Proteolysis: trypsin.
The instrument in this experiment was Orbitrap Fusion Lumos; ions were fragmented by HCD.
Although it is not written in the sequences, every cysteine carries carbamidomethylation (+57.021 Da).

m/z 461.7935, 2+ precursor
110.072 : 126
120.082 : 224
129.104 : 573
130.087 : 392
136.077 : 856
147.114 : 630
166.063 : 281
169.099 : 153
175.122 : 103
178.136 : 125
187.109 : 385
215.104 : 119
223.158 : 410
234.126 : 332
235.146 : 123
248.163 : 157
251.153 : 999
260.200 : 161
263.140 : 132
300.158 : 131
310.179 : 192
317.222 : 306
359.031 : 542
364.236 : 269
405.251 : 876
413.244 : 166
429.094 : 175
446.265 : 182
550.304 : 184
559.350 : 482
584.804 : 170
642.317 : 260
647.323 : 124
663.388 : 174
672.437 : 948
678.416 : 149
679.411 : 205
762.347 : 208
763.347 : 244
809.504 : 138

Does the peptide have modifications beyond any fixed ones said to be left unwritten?
The answer is no.

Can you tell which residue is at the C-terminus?
Lysine [K].

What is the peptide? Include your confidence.
LHILEGLK
Confidence: 99%

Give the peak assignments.
b2 251.153 | y6 672.437 | y7^2 405.251 | y1 147.114 | y1-H2O 129.104 | y5 559.350 | a2 223.158 | y1-NH3 130.087 | y3 317.222 | b3 364.236 | y4 446.265 | b6 663.388 | int(ILEG) 413.244 | y2 260.200 | int(LEG) 300.158 | immonium H 110.072

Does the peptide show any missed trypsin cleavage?
No.